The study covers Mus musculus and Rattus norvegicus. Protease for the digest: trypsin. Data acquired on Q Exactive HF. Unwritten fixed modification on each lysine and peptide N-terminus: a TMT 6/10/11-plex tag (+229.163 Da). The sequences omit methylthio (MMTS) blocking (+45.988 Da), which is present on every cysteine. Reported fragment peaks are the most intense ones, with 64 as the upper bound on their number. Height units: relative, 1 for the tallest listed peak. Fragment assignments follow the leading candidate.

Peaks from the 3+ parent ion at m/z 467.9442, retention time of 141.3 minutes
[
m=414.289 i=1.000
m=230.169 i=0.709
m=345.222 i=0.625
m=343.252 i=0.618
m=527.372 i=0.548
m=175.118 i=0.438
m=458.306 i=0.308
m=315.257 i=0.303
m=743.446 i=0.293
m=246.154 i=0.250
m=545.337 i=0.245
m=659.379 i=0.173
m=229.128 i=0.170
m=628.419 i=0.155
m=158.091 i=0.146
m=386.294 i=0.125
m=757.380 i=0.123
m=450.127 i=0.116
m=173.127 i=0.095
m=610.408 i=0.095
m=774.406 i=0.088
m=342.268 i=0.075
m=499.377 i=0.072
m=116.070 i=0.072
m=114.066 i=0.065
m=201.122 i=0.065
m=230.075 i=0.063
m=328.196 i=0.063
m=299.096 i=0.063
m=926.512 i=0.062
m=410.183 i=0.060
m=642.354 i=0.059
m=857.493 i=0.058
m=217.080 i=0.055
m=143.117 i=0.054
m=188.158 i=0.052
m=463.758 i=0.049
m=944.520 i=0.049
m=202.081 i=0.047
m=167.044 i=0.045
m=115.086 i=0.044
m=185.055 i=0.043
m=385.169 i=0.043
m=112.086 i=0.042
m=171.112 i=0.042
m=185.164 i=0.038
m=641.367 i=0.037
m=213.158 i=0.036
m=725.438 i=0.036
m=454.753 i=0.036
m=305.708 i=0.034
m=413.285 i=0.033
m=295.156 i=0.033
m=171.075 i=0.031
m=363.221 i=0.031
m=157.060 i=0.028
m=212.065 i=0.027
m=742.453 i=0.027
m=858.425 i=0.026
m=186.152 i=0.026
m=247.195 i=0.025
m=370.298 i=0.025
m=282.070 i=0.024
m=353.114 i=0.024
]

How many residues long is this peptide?
The peptide is 11 residues long.

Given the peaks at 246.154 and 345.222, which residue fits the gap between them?
The residue matching the gap of 99.068 is valine (V), residue mass 99.068.

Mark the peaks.
R-NH3 immonium	112.086
VA-CO internal	143.117
y1-NH3	158.091
VA internal	171.112
SL-CO internal	173.127
y1	175.118
LV-CO internal	185.164
SL internal	201.122
NS internal	202.081
LV internal	213.158
TD internal	217.080
y2-NH3	229.128
DN internal	230.075
whole tag	230.169
y2	246.154
a1	315.257
y3-NH3	328.196
b1	343.252
y3	345.222
a2	386.294
b2	414.289
y4	458.306
a3	499.377
b3	527.372
y5	545.337
b4-H2O	610.408
b4	628.419
y6-H2O	641.367
y6-NH3	642.354
y6	659.379
b5-H2O	725.438
b5	743.446
y7-NH3	757.380
y7	774.406
b6	857.493
y8-NH3	858.425
b7-H2O	926.512
b7	944.520

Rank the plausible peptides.
IALTDNSLVAR
Confidence in the match: very strong

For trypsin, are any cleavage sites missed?
No.

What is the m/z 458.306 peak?
mz=458.306; ion=y4; description=the last 4 residues (LVAR), charge 1+

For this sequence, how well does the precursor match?
The calculated value is m/z 467.9469, and the resulting error is -5.9 ppm.